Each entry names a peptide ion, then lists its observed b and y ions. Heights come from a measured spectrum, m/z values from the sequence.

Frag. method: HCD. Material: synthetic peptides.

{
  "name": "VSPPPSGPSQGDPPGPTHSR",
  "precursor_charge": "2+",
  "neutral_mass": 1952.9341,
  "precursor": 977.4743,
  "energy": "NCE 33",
  "MZ": [262.151,284.160,381.213,654.332,751.385,787.371,835.898,848.437,884.424,927.940,1332.629,1389.651,1573.735,1670.788],
  "intensity": [12,11,17,10,12,57,264,1000,812,12,29,10,34,12],
  "label": ["y2","b3","b4","y6","y7","y16 2+","y17 2+","y8","y18 2+","y19 2+","y13","y14","y16","y17"]
}

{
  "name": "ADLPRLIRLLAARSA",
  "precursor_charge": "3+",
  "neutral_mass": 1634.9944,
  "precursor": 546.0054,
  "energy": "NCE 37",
  "MZ": [177.087,187.071,238.135,277.158,294.677,300.155,333.188,333.700,351.219,404.225,429.269,468.293,475.262,485.811,524.835,542.353,553.309,581.377,588.346,616.896,620.404,652.414,666.393,668.930,701.430,725.472,730.465,779.477,782.986],
  "intensity": [390,510,24,19,24,105,69,17,13,340,95,655,1000,153,65,464,109,147,658,362,114,406,95,176,518,34,17,76,29],
  "label": ["y2","b2","y5 2+","b5 2+","y6 2+","b3","y3","b6 2+","y7 2+","y4","y8 2+","b8 2+","y5","y9 2+","b9 2+","y10 2+","b5","b10 2+","y6","b11 2+","y11 2+","b12 2+","b6","y12 2+","y7","y13 2+","b13 2+","b7","y14 2+"]
}

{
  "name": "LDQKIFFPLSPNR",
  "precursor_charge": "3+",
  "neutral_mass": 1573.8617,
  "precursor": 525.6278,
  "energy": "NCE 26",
  "MZ": [175.119,193.611,229.118,237.127,342.195,357.177,386.215,415.730,446.750,473.247,485.272,495.276,586.331,598.356,609.853,673.883,683.383,731.396,745.424,830.452,892.493,977.520,1090.604],
  "intensity": [67,62,174,49,770,14,352,110,75,856,26,197,431,75,17,139,1000,178,225,60,444,28,17],
  "label": ["y1","y3 2+","b2","y4 2+","y6 2+","b3","y3","y7 2+","b7 2+","y4","b4","b8 2+","y5","b5","y10 2+","y11 2+","y6","y12 2+","b6","y7","b7","y8","y9"]
}

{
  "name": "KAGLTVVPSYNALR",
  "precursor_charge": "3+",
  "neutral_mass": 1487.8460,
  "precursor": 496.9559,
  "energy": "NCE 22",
  "MZ": [175.119,285.684,288.203,318.677,335.218,359.240,370.245,383.745,410.719,460.253,471.293,473.283,570.361,636.346,669.429,723.378,820.431,853.514],
  "intensity": [8,9,19,7,61,23,5,6,1000,54,45,66,699,82,492,111,670,17],
  "label": ["y1","b6 2+","y2","y5 2+","b7 2+","y3","b4","b8 2+","y7 2+","y8 2+","b5","y4","b6","y5","b7","y6","y7","b9"]
}

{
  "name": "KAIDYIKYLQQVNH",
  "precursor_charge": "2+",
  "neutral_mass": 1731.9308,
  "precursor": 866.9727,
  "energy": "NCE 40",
  "MZ": [156.077,200.139,270.120,313.223,369.188,428.250,497.247,498.282,515.277,625.305,704.398,738.389,832.493,901.453,995.556,1029.548,1108.640,1142.632,1236.699],
  "intensity": [1000,178,524,264,131,219,56,17,13,40,179,68,36,70,47,63,34,19,17],
  "label": ["y1","b2","y2","b3","y3","b4","y4","b8 2+","y8 2+","y5","b6","y6","b7","y7","b8","y8","b9","y9","b10"]
}

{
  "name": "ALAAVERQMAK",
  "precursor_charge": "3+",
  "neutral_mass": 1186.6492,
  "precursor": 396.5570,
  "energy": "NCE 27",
  "MZ": [147.113,185.128,218.150,256.166,317.179,327.203,349.190,381.700,420.240,431.234,466.753,477.249,485.761,502.271,558.813,633.350,762.393,861.461,932.498,970.514,1003.535],
  "intensity": [88,169,56,24,7,2,12,18,1,111,232,7,1,1000,104,27,56,48,18,5,4],
  "label": ["y1","b2","y2","b3","y5 2+","b4","y3","y6 2+","b8 2+","y7 2+","y8 2+","y4","b9 2+","y9 2+","y10 2+","y5","y6","y7","y8","b9","y9"]
}

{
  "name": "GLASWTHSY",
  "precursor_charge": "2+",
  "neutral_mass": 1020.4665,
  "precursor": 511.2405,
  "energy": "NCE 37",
  "MZ": [171.113,182.081,242.150,269.113,406.172,507.220,693.299,780.331,851.368],
  "intensity": [1000,890,149,68,733,343,173,146,194],
  "label": ["b2","y1","b3","y2","y3","y4","y5","y6","y7"]
}

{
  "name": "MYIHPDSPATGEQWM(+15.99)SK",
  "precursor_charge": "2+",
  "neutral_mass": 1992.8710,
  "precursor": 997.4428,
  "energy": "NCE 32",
  "MZ": [147.113,234.145,295.111,381.180,408.195,527.237,545.254,557.255,567.260,575.763,585.766,619.280,642.307,650.287,695.318,714.317,725.319,757.334,793.849,807.356,824.361,844.366,850.391,880.874,881.382,924.390,931.923,982.430,1012.456,1053.467,1113.503,1150.520,1170.525,1237.552,1299.567,1352.579,1427.626,1449.631,1586.690,1613.705,1760.741],
  "intensity": [93,222,584,255,161,19,1000,24,208,15,17,15,34,34,107,36,114,186,329,52,40,156,43,14,133,15,32,122,94,25,57,218,37,231,135,83,214,884,77,57,16],
  "label": ["y1","y2","b2","y3","b3","y9 2+","b4","b10 2+","y4","y10 2+","b11 2+","y11 2+","b5","b12 2+","y5","b13 2+","y13 2+","b6","y14 2+","b14 2+","y6","b7","y15 2+","b15 2+","y7","b16 2+","y16 2+","y8","b9","y9","b10","y10","b11","y11","b12","y12","b13","y13","y14","b14","b15"]
}

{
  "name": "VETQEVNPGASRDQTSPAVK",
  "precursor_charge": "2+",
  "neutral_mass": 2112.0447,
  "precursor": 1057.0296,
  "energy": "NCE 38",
  "MZ": [147.113,229.118,246.181,317.218,330.166,414.271,458.225,501.303,587.267,602.351,657.344,686.336,714.365,730.409,763.900,800.378,828.421,845.436,942.974,1001.537,1088.569,1159.607,1216.628,1268.623,1313.681,1383.650,1427.724,1526.792,1655.835,1699.788],
  "intensity": [209,590,322,69,153,618,250,109,415,27,140,80,67,52,26,26,49,27,86,26,118,62,142,16,1000,80,391,134,79,21],
  "label": ["y1","b2","y2","y3","b3","y4","b4","y5","b5","y6","y13 2+","b6","y14 2+","y7","y15 2+","b7","y16 2+","y8","y18 2+","y9","y10","y11","y12","b12","y13","b13","y14","y15","y16","b16"]
}

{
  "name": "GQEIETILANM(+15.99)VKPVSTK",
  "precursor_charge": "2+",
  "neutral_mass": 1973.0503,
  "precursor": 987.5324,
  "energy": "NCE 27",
  "MZ": [147.113,186.087,315.130,335.193,531.314,659.409,771.388,773.929,884.472,894.992,1019.555,1090.593,1203.677,1315.656,1316.761,1417.808,1546.851],
  "intensity": [179,167,377,212,1000,331,261,131,195,157,473,498,712,444,134,230,301],
  "label": ["y1","b2","b3","y3","y5","y6","b7","y14 2+","b8","y16 2+","y9","y10","y11","b12","y12","y13","y14"]
}

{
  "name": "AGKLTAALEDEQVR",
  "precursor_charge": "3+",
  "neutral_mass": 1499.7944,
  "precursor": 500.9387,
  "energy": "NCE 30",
  "MZ": [129.066,175.119,257.161,274.187,307.187,363.729,370.245,402.246,428.250,444.725,471.293,531.289,542.330,613.367,646.315,715.386,726.451,775.358,855.493,888.442,970.520,1030.516],
  "intensity": [11,223,42,144,39,11,54,236,13,28,64,382,222,847,1000,12,228,741,28,105,26,33],
  "label": ["b2","y1","b3","y2","b7 2+","b8 2+","b4","y3","b9 2+","y7 2+","b5","y4","b6","b7","y5","y13 2+","b8","y6","b9","y7","b10","y9"]
}

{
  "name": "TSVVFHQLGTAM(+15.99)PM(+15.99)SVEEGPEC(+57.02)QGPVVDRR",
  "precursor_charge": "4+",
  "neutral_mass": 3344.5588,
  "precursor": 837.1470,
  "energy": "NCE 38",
  "MZ": [166.114,175.119,189.087,288.155,331.220,387.224,400.208,543.777,656.825,671.351,685.336,749.857,799.410,814.378,863.912,907.429,912.494,969.515,988.958,1141.600],
  "intensity": [234,1000,273,212,711,99,45,158,65,145,489,146,234,109,157,320,105,92,82,50],
  "label": ["y2 2+","y1","b2","b3","y2","b4","b7 2+","y9 2+","y11 2+","b6","y12 2+","y13 2+","b7","y14 2+","y15 2+","y16 2+","b8","b9","b18 2+","b11"]
}

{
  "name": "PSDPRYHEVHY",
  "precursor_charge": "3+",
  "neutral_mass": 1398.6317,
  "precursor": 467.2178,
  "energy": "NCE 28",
  "MZ": [182.081,185.092,300.119,319.140,418.208,427.201,491.723,541.257,547.251,550.767,608.281,609.786,651.797,1081.506],
  "intensity": [59,34,374,133,35,11,67,42,30,1000,21,26,139,19],
  "label": ["y1","b2","b3","y2","y3","b7 2+","b8 2+","b9 2+","y4","y8 2+","y9 2+","b10 2+","y10 2+","b9"]
}